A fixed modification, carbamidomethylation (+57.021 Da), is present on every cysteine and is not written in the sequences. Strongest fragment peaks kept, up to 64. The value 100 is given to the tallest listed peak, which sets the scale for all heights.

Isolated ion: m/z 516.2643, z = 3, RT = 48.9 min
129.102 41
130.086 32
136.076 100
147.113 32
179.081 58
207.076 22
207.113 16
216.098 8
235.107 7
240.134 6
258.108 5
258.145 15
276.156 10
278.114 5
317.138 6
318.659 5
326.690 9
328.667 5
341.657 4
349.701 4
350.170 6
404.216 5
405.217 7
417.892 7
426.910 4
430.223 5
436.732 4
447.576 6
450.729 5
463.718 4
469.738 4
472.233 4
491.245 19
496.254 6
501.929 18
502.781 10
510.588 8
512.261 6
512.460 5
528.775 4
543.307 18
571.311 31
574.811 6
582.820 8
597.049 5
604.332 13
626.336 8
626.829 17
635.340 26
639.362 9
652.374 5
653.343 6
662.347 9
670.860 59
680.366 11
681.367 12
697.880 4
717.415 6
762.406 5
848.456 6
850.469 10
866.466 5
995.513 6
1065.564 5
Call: [Carbamyl]-YAQHRMLLSQEK
Probability: 85%
Close rivals: another sequence or form (15%)
Modified residues: carbamylation on the N-terminus
Formula: C66H107N21O20S
Mass error: -0.7 ppm
Matched intensity: 70%
Backbone bonds with an ion: 11 of 11
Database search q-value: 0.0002
Source protein: HECT-type E3 ubiquitin transferase (LOC113492745, A0A7E5VD20)
Residues: 2753-2764
Organism: Trichoplusia ni
Precursor neutral mass: 1545.771 Da
Order taken from the database: none
Annotation: 147.113: y1, 276.156: y2, 404.216: y3, 491.245: y4, 604.332: y5, 717.415: y6, 848.456: y7, 502.781: y8²⁺, 571.311: y9²⁺, 635.340: y10²⁺, 670.860: y11²⁺, 447.576: y11³⁺, 207.076: b1, 278.114: b2, 350.170: b5²⁺, 472.233: b7²⁺, 528.775: b8²⁺, 129.102: y1-H2O, 130.086: y1-NH3, 258.145: y2-H2O, 626.336: y10-H2O²⁺, 626.829: y10-NH3²⁺, 662.347: y11-NH3²⁺, 341.657: b5-NH3²⁺, 463.718: b7-NH3²⁺, 179.081: a1, 510.588: precursor-NH3³⁺, 216.098: int(SQ), 258.108: int(QE), 136.076: imm(Y)

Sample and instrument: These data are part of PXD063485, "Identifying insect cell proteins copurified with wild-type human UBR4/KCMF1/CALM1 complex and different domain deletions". In terms of species, the sample is from Trichoplusia ni. Human UBR4/KCMF1/CALM1 E4 ubiquitin ligase complexes (wild type and deletions of the KCMF1 ZZ-DZB domain, the UBR4 BS2 domain or the UBR4 UBL domain) were purified from insect cells. LC-MS identified insect proteins that copurify with the complexes, looking for proteins lost on domain deletion. Digests with three proteases were used to map the native N-termini of the copurified proteins. Each run is a combined search result covering several complex variants. Complexes overexpressed in High Five cells, purified by HisTrap and size-exclusion chromatography; in-solution urea denaturation, DTT/IAA, digestion with trypsin, LysC or AspN (semi-specific N-terminal search); Orbitrap Exploris 480. Protease: trypsin. Instrument and fragmentation method: Orbitrap Exploris 480, HCD.